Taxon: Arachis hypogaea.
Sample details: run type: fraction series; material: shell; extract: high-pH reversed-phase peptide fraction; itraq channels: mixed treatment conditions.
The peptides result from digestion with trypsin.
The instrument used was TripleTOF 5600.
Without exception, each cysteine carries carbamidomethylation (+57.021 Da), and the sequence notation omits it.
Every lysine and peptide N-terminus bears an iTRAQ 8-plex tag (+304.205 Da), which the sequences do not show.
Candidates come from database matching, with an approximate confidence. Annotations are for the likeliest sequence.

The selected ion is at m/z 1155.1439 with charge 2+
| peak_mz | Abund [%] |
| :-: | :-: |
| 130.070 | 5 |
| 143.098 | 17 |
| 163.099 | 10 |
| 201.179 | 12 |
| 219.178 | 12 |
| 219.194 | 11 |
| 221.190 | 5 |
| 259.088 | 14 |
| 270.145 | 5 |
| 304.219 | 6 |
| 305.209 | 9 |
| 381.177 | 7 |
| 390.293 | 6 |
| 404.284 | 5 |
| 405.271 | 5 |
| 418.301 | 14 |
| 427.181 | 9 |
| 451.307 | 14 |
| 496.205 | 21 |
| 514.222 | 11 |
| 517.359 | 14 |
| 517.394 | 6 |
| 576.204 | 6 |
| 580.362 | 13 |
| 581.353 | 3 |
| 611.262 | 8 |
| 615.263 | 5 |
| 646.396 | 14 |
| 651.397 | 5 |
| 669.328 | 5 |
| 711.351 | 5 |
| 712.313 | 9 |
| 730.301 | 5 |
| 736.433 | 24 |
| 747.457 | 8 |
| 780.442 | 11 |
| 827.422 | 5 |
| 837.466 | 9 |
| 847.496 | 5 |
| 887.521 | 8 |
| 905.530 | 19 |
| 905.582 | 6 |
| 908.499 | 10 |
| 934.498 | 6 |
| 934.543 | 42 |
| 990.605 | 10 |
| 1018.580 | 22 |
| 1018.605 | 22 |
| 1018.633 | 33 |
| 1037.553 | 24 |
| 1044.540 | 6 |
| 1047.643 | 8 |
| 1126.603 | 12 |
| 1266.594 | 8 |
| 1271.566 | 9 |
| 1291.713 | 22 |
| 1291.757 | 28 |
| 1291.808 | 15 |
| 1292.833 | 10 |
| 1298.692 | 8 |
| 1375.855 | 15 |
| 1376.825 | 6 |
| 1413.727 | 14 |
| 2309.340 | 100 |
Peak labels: b1 at 418.301; b2 at 517.359; b3 at 646.396; y4 at 736.433; b4 at 747.457; y5 at 837.466; b6-H2O at 887.521; b6 at 905.530; y6 at 934.543; b7 at 1018.605; y9 at 1291.757; precursor at 2309.340
Interpretation: LVETTGIPFLPTPMGK
Reliability: high
Modifications: only the fixed ones | Monoisotopic mass: 2308.3326 Da | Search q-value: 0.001 | Precursor neutral mass: 2308.273 Da | Order not shown by the fragments: T5-G6, P8-L10, P13-K16